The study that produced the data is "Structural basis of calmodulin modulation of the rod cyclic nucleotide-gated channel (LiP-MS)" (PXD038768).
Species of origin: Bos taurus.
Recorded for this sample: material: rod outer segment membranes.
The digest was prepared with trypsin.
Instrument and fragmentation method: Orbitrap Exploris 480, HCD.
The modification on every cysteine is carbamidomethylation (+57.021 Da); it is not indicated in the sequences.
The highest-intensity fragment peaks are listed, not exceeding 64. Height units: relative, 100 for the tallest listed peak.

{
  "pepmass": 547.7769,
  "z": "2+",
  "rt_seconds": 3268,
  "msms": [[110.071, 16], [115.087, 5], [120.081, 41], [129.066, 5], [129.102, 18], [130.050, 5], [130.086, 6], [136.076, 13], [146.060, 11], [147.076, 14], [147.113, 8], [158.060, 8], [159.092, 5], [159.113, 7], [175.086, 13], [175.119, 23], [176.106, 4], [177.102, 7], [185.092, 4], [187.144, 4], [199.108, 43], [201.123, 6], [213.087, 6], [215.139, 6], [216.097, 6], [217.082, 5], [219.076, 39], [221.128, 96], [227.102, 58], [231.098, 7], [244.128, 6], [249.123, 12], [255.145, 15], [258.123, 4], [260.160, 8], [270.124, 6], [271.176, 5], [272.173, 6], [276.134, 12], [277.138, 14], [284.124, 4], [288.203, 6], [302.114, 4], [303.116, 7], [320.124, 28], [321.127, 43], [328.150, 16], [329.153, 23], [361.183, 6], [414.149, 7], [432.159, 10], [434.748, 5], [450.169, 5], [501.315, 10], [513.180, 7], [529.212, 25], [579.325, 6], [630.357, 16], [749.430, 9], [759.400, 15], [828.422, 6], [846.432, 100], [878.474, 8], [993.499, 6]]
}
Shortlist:
1) TFSEENVIR [very strong]
Calculated monoisotopic mass: 1093.5404 Da
Mass error: -1.0 ppm
Share of listed intensity explained: 35%
Bond coverage: 7 of 8
From protein: Thioredoxin-related transmembrane protein 2 (TMX2, Q2TBU2)
Position in protein: 245-253
Precursor neutral mass: 1093.539 Da
Specificity: one end was not made by the enzyme
Order not fixed by the main ion series: N6-V7
Peak assignments: 120.081 F immonium | 175.119 y1 | 221.128 a2 | 249.123 b2 | 271.176 y2-NH3 | 288.203 y2 | 501.315 y4 | 630.357 y5 | 759.400 y6 | 828.422 y7-H2O | 846.432 y7 | 993.499 y8